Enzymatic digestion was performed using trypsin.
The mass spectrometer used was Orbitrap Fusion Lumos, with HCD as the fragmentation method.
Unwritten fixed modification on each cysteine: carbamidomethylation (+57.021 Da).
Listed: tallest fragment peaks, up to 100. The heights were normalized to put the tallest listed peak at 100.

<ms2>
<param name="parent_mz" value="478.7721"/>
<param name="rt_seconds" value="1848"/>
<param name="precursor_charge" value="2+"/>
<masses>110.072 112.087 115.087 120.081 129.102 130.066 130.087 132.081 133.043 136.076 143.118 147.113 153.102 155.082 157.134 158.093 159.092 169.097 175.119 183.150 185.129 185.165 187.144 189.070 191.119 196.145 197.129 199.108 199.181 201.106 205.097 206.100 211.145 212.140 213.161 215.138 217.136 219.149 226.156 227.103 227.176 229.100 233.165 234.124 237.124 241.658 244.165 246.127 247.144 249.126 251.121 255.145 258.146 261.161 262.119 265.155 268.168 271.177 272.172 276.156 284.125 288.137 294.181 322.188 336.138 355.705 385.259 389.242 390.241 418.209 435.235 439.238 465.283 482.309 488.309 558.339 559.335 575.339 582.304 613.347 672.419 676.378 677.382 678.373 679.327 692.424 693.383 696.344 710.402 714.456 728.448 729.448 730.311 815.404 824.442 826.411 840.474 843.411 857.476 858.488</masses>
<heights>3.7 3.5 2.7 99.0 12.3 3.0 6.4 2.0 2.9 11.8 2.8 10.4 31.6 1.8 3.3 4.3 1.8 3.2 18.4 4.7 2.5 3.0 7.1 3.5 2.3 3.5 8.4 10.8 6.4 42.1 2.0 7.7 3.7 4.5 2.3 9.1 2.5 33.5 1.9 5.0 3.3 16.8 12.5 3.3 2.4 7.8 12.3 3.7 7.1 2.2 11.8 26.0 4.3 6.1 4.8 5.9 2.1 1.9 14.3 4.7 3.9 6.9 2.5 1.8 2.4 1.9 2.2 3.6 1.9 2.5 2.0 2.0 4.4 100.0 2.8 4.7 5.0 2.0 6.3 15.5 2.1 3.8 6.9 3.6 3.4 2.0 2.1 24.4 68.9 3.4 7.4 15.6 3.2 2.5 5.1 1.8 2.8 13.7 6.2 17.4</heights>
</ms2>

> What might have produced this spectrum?
VFPMPLPR, 0.99

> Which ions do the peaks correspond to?
R-NH3 immonium 112.087
F immonium 120.081
y(1)-NH3 158.093
y(1) 175.119
int. PL-CO 183.150
int. PM-CO 201.106
int. PL 211.145
a(2) 219.149
int. PM 229.100
y(4)++ 241.658
b(2) 247.144
y(2)-NH3 255.145
y(2) 272.172
y(6)++ 355.705
y(3) 385.259
int. PMPL 439.238
y(4)-NH3 465.283
y(4) 482.309
y(5) 613.347
y(6) 710.402
y(7) 857.476
Probably co-isolated: MFGMVLEK, 2+, precursor 477.74. Ions: y(1) 147.113, y(2) 276.156, b(3) 336.138, y(3) 389.242, y(4) 488.309, b(6) 679.327